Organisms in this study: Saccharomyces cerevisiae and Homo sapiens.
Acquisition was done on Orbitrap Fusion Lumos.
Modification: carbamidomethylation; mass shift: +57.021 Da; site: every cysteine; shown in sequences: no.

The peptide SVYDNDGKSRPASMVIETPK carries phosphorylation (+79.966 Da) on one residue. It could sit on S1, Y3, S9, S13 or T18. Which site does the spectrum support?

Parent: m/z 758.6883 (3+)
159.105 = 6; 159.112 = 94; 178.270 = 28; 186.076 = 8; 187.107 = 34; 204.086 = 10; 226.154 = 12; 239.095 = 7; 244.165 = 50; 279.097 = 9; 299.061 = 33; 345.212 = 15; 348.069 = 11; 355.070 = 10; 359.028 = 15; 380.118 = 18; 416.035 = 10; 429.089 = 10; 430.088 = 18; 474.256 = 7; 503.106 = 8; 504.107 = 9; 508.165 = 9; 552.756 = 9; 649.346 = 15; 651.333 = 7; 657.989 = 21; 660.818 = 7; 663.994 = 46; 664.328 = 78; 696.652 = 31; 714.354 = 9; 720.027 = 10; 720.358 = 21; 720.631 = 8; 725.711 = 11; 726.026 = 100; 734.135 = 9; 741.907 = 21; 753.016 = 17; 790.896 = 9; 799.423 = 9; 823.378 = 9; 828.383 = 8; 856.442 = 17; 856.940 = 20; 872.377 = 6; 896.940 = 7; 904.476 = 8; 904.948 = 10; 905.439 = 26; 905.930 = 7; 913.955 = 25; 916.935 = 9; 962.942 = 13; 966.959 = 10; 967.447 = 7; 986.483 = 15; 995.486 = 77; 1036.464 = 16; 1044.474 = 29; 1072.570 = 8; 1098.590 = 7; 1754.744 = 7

The modification lies on S9, hence SVYDNDGKS[+79.9663]RPASMVIETPK. There is a fit between y8 at 904.476 and y10 at 1072.570 and S9, and none between y8 at 904.476 and y10 at 1072.570 and S13. Putting the modification on S9 matches y14 2+ at 790.896, y16 2+ at 905.439 and y17 2+ at 962.942; putting it on Y3 does not. What is seen for b2 at 187.107, y16 2+ at 905.439 and y18 2+ at 1044.474 fits S9 and does not fit S1.

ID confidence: near certain
Matched peaks: y2 = 244.165; y3 = 345.212; y4 = 474.256; y8 = 904.476; y10 = 1072.570; y14 2+ = 790.896; y16 2+ = 905.439; y17 2+ = 962.942; y18 2+ = 1044.474; y18 3+ = 696.652; b2 = 187.107; y2-H2O = 226.154; y12-H3PO4 2+ = 649.346; y14-H3PO4 2+ = 741.907; y16-H3PO4 2+ = 856.442; y17-H3PO4 2+ = 913.955; y18-H3PO4 2+ = 995.486; b10-H3PO4 2+ = 552.756; b18-H3PO4 2+ = 966.959; a2 = 159.112; prec-H3PO4 3+ = 726.026; prec-NH3 3+ = 753.016; internal-YD = 279.097; internal-YDND = 508.165; y16-H3PO4 2+ M+1 = 856.940; y16 2+ M+1 = 905.930; b18-H3PO4 2+ M+1 = 967.447